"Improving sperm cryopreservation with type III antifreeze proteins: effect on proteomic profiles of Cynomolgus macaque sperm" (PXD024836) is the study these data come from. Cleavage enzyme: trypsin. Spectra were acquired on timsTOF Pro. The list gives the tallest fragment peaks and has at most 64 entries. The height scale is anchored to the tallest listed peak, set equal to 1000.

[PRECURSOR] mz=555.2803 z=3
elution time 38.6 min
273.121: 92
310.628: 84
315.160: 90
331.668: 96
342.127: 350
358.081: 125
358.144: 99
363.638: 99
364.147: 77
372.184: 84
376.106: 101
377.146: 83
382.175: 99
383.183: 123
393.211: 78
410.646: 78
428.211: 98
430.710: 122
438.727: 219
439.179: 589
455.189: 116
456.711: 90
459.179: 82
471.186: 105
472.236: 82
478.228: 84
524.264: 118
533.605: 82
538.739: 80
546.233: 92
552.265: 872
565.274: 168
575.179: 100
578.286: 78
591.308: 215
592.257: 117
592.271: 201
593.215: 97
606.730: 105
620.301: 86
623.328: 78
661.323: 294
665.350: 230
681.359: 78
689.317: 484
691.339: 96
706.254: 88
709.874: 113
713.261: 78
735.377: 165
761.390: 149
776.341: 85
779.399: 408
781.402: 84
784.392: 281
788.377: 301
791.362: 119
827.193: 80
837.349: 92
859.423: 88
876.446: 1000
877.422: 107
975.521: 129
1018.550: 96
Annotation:
m/z 876.446: y7
m/z 552.265: b5
m/z 439.179: b4
m/z 689.317: b6
m/z 779.399: y6
m/z 342.127: int. PED
m/z 788.377: b7
m/z 661.323: a6
m/z 665.350: y5
m/z 438.727: y7²⁺
m/z 592.271: int. PEDIH
m/z 735.377: y12²⁺
m/z 761.390: y6-H2O
m/z 975.521: y8
m/z 524.264: a5
m/z 691.339: int. PEDIHV
m/z 273.121: y2-NH3
m/z 859.423: y7-NH3
m/z 372.184: y3-NH3
Top candidate: PPEDIHVPNIYVDR - 99%
Molecular formula: C75H114N20O23
Monoisotopic mass: 1662.8366 Da
Error: -10.5 ppm
Bond coverage: 7 of 13
Measured neutral mass: 1662.819 Da
Peptide ends: one end was not made by the enzyme